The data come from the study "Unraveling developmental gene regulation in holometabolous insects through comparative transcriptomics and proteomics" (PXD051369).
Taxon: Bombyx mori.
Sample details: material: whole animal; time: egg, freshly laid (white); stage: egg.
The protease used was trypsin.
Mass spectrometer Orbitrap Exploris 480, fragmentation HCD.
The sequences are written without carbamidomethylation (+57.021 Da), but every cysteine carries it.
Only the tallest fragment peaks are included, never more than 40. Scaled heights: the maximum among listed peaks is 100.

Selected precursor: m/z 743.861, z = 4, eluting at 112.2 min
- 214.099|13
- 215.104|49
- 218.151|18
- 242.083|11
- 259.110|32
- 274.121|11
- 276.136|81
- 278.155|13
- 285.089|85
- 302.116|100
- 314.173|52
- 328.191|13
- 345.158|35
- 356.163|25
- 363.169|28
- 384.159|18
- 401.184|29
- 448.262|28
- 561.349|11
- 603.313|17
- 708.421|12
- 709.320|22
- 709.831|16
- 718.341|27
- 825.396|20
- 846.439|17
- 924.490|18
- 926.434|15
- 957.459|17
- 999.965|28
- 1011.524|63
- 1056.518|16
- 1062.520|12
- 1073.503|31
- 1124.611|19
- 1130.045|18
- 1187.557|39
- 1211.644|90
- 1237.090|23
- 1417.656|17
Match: WDVVVDLFFYRDPEESEKDEQQAK 0.99
Modified residues: none; Chemical formula: C134H194N32O45; Calculated monoisotopic mass: 2971.3876 Da; Matched intensity: 43%; Bonds covered: 14 of 23; Source protein: Small ribosomal subunit protein uS2 (692424, A0A8R2HRH4); Position in protein: 195-218
What each peak is:
218.15 → y(2)+
603.31 → y(5)+
718.34 → y(6)+
846.44 → y(7)+
1062.52 → y(9)+
1417.66 → y(12)+
709.32 → y(12)++
926.43 → y(15)++
999.97 → y(16)++
1073.50 → y(17)++
1130.05 → y(18)++
1187.56 → y(19)++
1237.09 → y(20)++
302.12 → b(2)+
401.18 → b(3)+
957.46 → y(8)-H2O+
274.12 → a(2)+
314.17 → internal-DVV
328.19 → internal-VDL